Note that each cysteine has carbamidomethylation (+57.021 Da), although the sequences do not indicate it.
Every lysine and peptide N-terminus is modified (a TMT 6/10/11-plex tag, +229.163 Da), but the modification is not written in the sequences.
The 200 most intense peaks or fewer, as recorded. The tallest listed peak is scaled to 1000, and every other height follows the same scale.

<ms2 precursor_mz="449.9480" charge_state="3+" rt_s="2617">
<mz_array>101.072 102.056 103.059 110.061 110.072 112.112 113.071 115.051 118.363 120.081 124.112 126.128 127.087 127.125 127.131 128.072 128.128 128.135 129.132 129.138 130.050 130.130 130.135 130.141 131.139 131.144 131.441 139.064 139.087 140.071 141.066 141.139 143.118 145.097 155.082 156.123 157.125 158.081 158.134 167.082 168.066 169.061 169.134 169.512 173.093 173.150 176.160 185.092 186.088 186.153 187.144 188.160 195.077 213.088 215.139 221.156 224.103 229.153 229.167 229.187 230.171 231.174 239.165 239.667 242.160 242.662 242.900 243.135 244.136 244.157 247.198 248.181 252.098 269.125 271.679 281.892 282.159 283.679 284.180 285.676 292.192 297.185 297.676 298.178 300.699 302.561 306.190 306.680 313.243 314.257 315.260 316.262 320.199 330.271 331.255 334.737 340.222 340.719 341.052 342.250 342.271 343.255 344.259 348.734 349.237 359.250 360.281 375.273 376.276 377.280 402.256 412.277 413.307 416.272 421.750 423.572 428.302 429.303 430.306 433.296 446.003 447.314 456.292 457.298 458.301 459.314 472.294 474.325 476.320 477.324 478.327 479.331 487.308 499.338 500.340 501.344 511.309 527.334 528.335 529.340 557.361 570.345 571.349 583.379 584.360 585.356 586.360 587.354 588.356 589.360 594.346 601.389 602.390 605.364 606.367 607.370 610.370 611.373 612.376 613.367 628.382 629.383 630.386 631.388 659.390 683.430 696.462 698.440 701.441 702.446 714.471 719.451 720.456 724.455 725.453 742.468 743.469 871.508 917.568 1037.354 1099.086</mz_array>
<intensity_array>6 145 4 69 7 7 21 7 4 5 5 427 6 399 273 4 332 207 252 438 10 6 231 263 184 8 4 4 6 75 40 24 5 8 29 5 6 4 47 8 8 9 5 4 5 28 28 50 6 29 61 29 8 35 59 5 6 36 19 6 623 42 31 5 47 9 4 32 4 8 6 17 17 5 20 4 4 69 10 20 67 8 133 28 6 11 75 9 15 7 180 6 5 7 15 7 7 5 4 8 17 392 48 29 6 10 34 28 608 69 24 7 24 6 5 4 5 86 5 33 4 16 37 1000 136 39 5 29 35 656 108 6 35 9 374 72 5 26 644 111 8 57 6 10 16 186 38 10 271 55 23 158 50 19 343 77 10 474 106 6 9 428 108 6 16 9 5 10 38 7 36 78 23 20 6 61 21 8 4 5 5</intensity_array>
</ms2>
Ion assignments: 376.276 is y1, 477.324 is y2, 239.165 is y2²⁺, 606.367 is y3, 719.451 is y4, 343.255 is b1, 457.298 is b2, 528.335 is b3, 629.383 is b4, 742.468 is b5, 871.508 is b6, 359.250 is y1-NH3, 459.314 is y2-H2O, 588.356 is y3-H2O, 701.441 is y4-H2O, 511.309 is b3-NH3, 611.373 is b4-H2O, 724.455 is b5-H2O, 315.260 is a1, 429.303 is a2, 500.340 is a3, 601.389 is a4, 714.471 is a5, 145.097 is internal-AT-CO, 155.082 is internal-AT-H2O, 173.093 is internal-AT, 186.088 is internal-NA, 187.144 is internal-TL-CO, 215.139 is internal-TL, 243.135 is internal-LE, 102.056 is imm. E, 230.171 is cleaved tag, 126.128 is tag reporter, 127.125 is tag reporter, 127.131 is tag reporter, 128.128 is tag reporter, 128.135 is tag reporter, 129.132 is tag reporter, 129.138 is tag reporter, 130.130 is tag reporter, 130.135 is tag reporter, 130.141 is tag reporter, 131.139 is tag reporter, 131.144 is tag reporter, 103.059 is imm. E isotope, 231.174 is cleaved tag isotope, 239.667 is y2²⁺ isotope, 244.136 is internal-LE isotope, 316.262 is a1 isotope, 344.259 is b1 isotope, 377.280 is y1 isotope, 430.306 is a2 isotope, 458.301 is b2 isotope, 478.327 is y2 isotope, 479.331 is y2 2nd isotope, 501.344 is a3 isotope, 529.340 is b3 isotope, 589.360 is y3-H2O isotope, 602.390 is a4 isotope, 607.370 is y3 isotope, 612.376 is b4-H2O isotope, 630.386 is b4 isotope, 631.388 is b4 2nd isotope, 702.446 is y4-H2O isotope, 720.456 is y4 isotope, 725.453 is b5-H2O isotope, 743.469 is b5 isotope
Candidate: INATLETK, 99%
Modifications: only the fixed ones; Calculated monoisotopic mass: 1346.8175 Da; Precursor mass error: +3.5 ppm; Backbone bonds with an ion: 7 of 7; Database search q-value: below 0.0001; Measured neutral mass: 1346.822 Da; Order not fixed by the main ion series: none

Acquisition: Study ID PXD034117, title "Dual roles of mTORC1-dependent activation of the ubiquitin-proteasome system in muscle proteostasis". Taxonomy: Mus musculus. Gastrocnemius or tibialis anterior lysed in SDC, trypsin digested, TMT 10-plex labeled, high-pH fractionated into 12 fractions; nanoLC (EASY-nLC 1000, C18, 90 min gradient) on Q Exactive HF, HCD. Experimental condition: material: skeletal muscle. The digest was prepared with trypsin. Spectra were acquired on Q Exactive HF.